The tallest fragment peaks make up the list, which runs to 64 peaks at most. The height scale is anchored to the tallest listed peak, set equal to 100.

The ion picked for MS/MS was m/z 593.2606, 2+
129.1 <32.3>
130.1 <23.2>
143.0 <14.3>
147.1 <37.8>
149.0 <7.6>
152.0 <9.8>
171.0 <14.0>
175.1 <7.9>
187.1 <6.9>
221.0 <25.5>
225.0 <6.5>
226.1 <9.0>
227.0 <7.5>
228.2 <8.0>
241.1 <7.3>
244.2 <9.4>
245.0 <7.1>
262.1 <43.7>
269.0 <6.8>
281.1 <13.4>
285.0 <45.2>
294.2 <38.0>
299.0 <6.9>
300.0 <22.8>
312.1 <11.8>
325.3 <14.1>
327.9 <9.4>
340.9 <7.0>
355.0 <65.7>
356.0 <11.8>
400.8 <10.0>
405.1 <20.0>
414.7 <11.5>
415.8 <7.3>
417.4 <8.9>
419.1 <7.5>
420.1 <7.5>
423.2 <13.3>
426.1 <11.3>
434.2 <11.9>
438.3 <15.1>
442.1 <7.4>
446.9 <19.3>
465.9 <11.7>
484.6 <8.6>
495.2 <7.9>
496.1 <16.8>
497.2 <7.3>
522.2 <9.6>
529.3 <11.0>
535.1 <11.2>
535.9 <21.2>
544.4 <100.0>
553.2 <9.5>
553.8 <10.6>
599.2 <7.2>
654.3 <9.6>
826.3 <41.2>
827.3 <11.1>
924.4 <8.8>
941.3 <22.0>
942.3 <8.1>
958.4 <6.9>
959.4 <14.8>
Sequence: RVS(ph)ISEGDDK
Est. probability: 0.70
Alternative assignments: RVSIS(ph)EGDDK (prob. 0.30)
Protein: rRNA 2'-O-methyltransferase fibrillarin (Fbl, P35550) | Residues: 128-137 | Species: Mus musculus | Precursor neutral mass: 1184.507 Da
Interpreted peaks, assuming the first:
129.1 <32.3> [a1]
130.1 <23.2> [?]
143.0 <14.3> [?]
147.1 <37.8> [y1]
149.0 <7.6> [?]
152.0 <9.8> [?]
171.0 <14.0> [?]
175.1 <7.9> [?]
187.1 <6.9> [?]
221.0 <25.5> [?]
225.0 <6.5> [?]
226.1 <9.0> [?]
227.0 <7.5> [?]
228.2 <8.0> [a2]
241.1 <7.3> [?]
244.2 <9.4> [?]
245.0 <7.1> [?]
262.1 <43.7> [y2]
269.0 <6.8> [?]
281.1 <13.4> [?]
285.0 <45.2> [?]
294.2 <38.0> [?]
299.0 <6.9> [?]
300.0 <22.8> [?]
312.1 <11.8> [?]
325.3 <14.1> [?]
327.9 <9.4> [?]
340.9 <7.0> [?]
355.0 <65.7> [?]
356.0 <11.8> [?]
400.8 <10.0> [?]
405.1 <20.0> [b3-H2O]
414.7 <11.5> [?]
415.8 <7.3> [?]
417.4 <8.9> [?]
419.1 <7.5> [?]
420.1 <7.5> [?]
423.2 <13.3> [b3]
426.1 <11.3> [?]
434.2 <11.9> [y4]
438.3 <15.1> [b4-H3PO4]
442.1 <7.4> [?]
446.9 <19.3> [?]
465.9 <11.7> [y8 2+]
484.6 <8.6> [?]
495.2 <7.9> [?]
496.1 <16.8> [?]
497.2 <7.3> [?]
522.2 <9.6> [?]
529.3 <11.0> [?]
535.1 <11.2> [?]
535.9 <21.2> [?]
544.4 <100.0> [p-H3PO4 2+]
553.2 <9.5> [?]
553.8 <10.6> [?]
599.2 <7.2> [?]
654.3 <9.6> [b6-H3PO4]
826.3 <41.2> [b8-H3PO4]
827.3 <11.1> [b8-H3PO4 13C]
924.4 <8.8> [b8]
941.3 <22.0> [b9-H3PO4]
942.3 <8.1> [b9-H3PO4 13C]
958.4 <6.9> [?]
959.4 <14.8> [?]

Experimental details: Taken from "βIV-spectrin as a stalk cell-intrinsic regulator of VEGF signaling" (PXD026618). The sample derives from Mus musculus. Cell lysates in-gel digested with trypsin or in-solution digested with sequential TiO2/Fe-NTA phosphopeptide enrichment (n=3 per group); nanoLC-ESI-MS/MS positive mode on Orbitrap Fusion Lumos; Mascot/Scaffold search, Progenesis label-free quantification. Sample conditions: material: endothelial cells; extract: phosphopeptide enrichment, TiO2. Data acquired on Orbitrap Fusion Lumos. MS2 resolution: low (0.5 m/z tolerance).